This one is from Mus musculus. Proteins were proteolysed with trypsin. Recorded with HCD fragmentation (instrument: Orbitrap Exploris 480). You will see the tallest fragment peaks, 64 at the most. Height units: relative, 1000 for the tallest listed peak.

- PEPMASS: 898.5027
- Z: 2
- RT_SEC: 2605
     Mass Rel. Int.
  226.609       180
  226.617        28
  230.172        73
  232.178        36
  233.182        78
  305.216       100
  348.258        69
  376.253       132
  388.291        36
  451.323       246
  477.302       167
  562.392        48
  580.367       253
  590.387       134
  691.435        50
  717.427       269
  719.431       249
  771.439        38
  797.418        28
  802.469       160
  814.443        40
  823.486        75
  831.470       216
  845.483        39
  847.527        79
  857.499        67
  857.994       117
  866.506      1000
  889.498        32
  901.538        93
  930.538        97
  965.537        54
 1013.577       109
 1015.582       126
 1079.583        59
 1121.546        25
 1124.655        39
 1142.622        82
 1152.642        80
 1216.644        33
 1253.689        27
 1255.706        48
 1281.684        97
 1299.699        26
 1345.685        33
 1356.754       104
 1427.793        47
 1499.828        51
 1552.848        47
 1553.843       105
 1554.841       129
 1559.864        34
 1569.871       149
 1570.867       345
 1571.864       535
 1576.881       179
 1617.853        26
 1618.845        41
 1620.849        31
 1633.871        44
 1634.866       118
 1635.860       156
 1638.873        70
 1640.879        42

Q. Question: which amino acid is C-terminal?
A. Lysine [K].

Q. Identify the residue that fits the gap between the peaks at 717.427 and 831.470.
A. gap=114.043; residue=asparagine (N); residue mass=114.043

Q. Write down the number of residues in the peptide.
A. 10 amino acid residues.

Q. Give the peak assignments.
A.
866.506	p-CH4SO^2+
717.427	y3
580.367	y2
719.431	b4
451.323	y1
831.470	y4
477.302	b2
802.469	b5-CH4SO
590.387	b3
376.253	b1
1015.582	b7-CH4SO
1013.577	y6-CH4SO
1356.754	y9-CH4SO
305.216	whole tag
930.538	y5
1281.684	b9-CH4SO
901.538	b6-CH4SO
1142.622	y7-CH4SO
1152.642	b8-CH4SO
348.258	a1
1079.583	b7
965.537	b6
691.435	a4
1255.706	y8-CH4SO
562.392	a3
814.443	y4-NH3
1345.685	b9
1216.644	b8
889.498	p-H2O^2+

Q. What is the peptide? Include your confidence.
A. [TMTpro]-ATLEM[Oxidation]VNHEK[TMTpro]
Match probability: 0.99
Other candidates: none in contention

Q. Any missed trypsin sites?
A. None were missed.

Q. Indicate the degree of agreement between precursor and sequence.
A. A theoretical m/z of 898.4970 puts the error at +6.3 ppm.

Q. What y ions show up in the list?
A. y1, y2, y3, y4 and y5.

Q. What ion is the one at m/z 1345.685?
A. It is b9 at m/z 1345.685: the first 9 residues (ATLEMVNHE), charge 1+.